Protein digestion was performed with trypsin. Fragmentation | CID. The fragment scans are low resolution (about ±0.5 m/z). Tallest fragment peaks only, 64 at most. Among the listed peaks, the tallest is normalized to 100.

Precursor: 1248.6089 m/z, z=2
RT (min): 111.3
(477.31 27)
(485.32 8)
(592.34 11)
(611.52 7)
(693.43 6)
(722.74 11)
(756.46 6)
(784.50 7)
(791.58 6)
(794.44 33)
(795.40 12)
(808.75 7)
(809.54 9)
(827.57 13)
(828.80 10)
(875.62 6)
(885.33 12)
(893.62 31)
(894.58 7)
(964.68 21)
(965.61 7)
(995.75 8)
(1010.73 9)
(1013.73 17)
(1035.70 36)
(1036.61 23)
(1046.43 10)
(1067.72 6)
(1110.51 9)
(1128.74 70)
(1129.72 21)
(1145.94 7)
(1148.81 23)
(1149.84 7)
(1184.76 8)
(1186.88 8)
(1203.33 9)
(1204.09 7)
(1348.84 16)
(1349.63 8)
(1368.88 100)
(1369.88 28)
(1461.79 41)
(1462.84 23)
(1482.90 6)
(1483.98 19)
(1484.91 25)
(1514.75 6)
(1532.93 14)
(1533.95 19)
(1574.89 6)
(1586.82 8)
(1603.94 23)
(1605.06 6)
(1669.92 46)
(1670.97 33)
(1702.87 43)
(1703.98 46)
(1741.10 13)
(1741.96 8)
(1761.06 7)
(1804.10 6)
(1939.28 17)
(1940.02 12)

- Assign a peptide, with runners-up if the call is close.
    KGEVSGPTAWDGYIAAVTTDAC(cam)VK 99%

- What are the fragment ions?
  y4+ = 477.31; y5+ = 592.34; y6+ = 693.43; b8+ = 756.46; y7+ = 794.44; y7+ M+1 = 795.40; b9-H2O+ = 809.54; b9+ = 827.57; y8-H2O+ = 875.62; y8+ = 893.62; y8+ M+1 = 894.58; y9+ = 964.68; y9+ M+1 = 965.61; b10-H2O+ = 995.75; b20++ = 1010.73; b10+ = 1013.73; y10+ = 1035.70; y10+ M+1 = 1036.61; b21++ = 1046.43; b11+ = 1128.74; b11+ M+1 = 1129.72; y11+ = 1148.81; y11+ M+1 = 1149.84; y23++ = 1184.76; b13+ = 1348.84; y13+ = 1368.88; y13+ M+1 = 1369.88; b14+ = 1461.79; b14+ M+1 = 1462.84; y14+ = 1483.98; b15+ = 1532.93; b16-NH3+ = 1586.82; b16+ = 1603.94; b16+ M+1 = 1605.06; y15+ = 1669.92; y15+ M+1 = 1670.97; b17+ = 1702.87; b17+ M+1 = 1703.98; y16+ = 1741.10; y16+ M+1 = 1741.96; b18+ = 1804.10; y18+ = 1939.28

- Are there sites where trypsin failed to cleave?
  1 (after K1).